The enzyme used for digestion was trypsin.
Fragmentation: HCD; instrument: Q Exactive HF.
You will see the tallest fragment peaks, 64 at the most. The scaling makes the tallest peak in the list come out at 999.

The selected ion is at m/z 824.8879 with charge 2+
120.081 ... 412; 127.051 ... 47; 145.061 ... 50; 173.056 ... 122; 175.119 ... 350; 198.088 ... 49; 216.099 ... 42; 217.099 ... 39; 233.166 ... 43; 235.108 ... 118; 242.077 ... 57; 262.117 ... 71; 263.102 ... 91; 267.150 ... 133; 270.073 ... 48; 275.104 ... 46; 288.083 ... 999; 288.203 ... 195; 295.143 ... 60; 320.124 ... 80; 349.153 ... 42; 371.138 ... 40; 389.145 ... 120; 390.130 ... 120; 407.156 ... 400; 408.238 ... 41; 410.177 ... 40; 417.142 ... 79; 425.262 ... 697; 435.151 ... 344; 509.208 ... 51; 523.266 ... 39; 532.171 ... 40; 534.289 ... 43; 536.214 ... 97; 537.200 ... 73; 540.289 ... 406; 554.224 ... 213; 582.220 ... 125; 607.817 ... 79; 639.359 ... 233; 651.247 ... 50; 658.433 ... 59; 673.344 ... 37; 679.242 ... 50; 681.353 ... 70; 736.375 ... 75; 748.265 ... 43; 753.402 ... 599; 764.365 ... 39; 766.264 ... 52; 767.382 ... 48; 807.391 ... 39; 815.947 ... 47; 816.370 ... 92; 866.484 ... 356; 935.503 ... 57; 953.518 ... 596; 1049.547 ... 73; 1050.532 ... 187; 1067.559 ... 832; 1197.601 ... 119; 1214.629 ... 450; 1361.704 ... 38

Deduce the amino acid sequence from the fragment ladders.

From precursor m/z 824.8879 and charge 2+, the neutral mass comes to 1647.761 Da.

y ions: C-terminus first, starting mass water plus a proton (19.018):
y1 175.119: +156.101 = R
y2 288.203: +113.084 = L/I
y3 425.262: +137.059 = H
y4 540.289: +115.027 = D
y5 639.359: +99.070 = V
y6 753.402: +114.043 = N
y7 866.484: +113.082 = L/I
y8 953.518: +87.034 = S
y9 1067.559: +114.041 = N
y10 1214.629: +147.070 = F
y11 1361.704: +147.075 = F
From the last y ion up to MH+: 287.06 = a stretch that the mass alone does not identify

For the b series, read from the N-terminus and start from a proton (1.007):
b2 173.056: +172.049 = a gap that fits D + G (order open)
b3 288.083: +115.027 = D
b4 435.151: +147.068 = F
b5 582.220: +147.069 = F

The steps fix <gap 172.049>DFFNSLNVDHLR, where a mass stands for residues that they leave open. Mass does not tell L from I, so L stands for either.

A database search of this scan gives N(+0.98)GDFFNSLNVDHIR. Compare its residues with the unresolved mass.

172.049 Da is N(+0.98)G, whose residues add up to 172.048.
Total: 1647.764 Da calculated, 1647.761 Da from the precursor.

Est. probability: 0.99
Peaks accounted for: F immonium (120.081), a2 (145.061), b2 (173.056), y1 (175.119), internal DF-CO (235.108), internal FN (262.117), internal DF (263.102), internal FF-CO (267.150), b3-H2O (270.073), b3 (288.083), y2 (288.203), internal FF (295.143), internal GDF (320.124), internal FNS (349.153), a4 (407.156), y3-NH3 (408.238), b4-H2O (417.142), y3 (425.262), b4 (435.151), y4-NH3 (523.266), y9(2+) (534.289), y4 (540.289), a5 (554.224), b5 (582.220), y10(2+) (607.817), y5 (639.359), b6-NH3 (679.242), y11(2+) (681.353), y6-NH3 (736.375), y6 (753.402), b7-NH3 (766.264), y13(2+) (767.382), prec-NH3(2+) (816.370), y7 (866.484), y8-H2O (935.503), y8 (953.518), y9-H2O (1049.547), y9-NH3 (1050.532), y9 (1067.559), y10-NH3 (1197.601), y10 (1214.629), y11 (1361.704)